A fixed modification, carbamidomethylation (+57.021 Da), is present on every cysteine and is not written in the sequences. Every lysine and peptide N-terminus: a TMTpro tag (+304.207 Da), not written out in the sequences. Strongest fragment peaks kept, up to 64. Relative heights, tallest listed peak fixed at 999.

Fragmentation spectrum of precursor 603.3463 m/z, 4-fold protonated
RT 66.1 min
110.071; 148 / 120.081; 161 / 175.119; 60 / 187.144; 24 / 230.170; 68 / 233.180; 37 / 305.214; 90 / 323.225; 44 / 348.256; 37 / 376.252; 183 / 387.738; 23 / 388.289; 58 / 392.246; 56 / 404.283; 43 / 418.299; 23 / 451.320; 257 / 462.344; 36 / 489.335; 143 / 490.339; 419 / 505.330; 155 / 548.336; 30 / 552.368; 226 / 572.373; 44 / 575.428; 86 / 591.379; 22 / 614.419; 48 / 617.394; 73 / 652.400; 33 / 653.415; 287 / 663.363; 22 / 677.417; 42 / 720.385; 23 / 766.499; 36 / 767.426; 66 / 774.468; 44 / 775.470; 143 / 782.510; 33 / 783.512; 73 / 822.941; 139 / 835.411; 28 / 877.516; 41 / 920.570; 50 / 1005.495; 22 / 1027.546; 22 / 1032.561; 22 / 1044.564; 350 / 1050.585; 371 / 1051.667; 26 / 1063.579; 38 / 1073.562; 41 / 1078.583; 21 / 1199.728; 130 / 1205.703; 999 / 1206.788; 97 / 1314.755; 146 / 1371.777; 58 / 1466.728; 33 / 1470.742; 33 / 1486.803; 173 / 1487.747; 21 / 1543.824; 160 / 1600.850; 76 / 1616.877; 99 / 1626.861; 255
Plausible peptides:
1. SLFDKDGDGTITTK (confidence 99%)
Chemical formula: C88[13C]21H179N19[15N]6O34
Calculated mass: 2409.3573 Da
Error: -0.5 ppm
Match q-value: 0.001
Precursor neutral mass: 2409.356 Da
Specificity: one end was not made by the enzyme
Fragment matches:
120.081: immonium F
305.214: intact tag
392.246: b1
451.320: y1
505.330: b2
552.368: y2
652.400: b3
653.415: y3
663.363: int(DKD)
720.385: int(DKDG)
766.499: y4
767.426: b4
822.941: b10^2
1199.728: b5
1314.755: b6
1371.777: b7
1486.803: b8
1543.824: b9
1626.861: b10-H2O

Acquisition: The sample analysed here came from Rattus norvegicus. For digestion, trypsin was used. The measurements were made on Q Exactive HF.